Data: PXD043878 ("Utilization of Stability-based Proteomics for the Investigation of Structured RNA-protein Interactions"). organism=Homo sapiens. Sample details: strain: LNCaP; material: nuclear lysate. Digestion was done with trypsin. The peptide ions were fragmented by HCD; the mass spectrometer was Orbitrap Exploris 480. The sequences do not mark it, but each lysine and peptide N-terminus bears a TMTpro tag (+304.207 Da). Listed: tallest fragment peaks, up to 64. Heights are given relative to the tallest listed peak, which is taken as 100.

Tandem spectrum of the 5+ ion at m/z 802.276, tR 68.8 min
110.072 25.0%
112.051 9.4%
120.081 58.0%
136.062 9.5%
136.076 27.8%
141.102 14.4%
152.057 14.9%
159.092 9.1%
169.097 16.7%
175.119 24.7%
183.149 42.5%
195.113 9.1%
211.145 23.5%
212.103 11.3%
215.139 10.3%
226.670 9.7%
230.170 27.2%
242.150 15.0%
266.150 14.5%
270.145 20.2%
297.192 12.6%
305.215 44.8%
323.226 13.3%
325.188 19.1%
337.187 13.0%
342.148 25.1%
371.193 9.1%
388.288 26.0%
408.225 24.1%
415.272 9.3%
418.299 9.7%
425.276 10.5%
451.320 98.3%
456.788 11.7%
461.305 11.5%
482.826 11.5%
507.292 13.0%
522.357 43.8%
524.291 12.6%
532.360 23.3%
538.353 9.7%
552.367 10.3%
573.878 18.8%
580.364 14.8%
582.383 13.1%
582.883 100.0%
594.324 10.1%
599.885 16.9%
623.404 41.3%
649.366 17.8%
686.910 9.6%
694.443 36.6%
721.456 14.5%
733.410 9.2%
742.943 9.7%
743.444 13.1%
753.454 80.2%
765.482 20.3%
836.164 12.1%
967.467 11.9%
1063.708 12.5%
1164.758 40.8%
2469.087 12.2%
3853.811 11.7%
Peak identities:
- 451.32: y1+ +K
- 522.36: y2+ +A
- 623.40: y3+ +T
- 694.44: y4+ +A
- 765.48: y5+ +A
- 742.94: y14++
- 461.31: b2+ +VG
- 482.83: b4++ +KA
- 1063.71: b5+ +V
- 532.36: b5++
- 1164.76: b6+ +T
- 582.88: b6++
- 753.45: b9++ +PPM[Oxidation]
- 573.88: b6-H2O++
- 212.10: internal-PGG
- 242.15: internal-AAV
- 266.15: internal-PPA
- 270.15: internal-TPA
- 325.19: internal-PGGL
- 337.19: internal-PPAA
- 342.15: internal-PPM[Oxidation]
- 371.19: internal-TPAT
- 408.23: internal-PPAAA
- 425.28: internal-PLLT
- 507.29: internal-PPAAAV
- 305.22: intact tag
- 743.44: y14++ M+1
Proposed peptide: VGKAVTPPM[Oxidation]PLLTPATPGGLPPAAAVAAAAATAK, 90%
Intensity explained: 57% | Cleavages seen: 11 of 33 | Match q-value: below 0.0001 | Taxon: Homo sapiens | Order taken from the database: V1-G2, K3-A4, P7-M9, P10-L20, P21-A29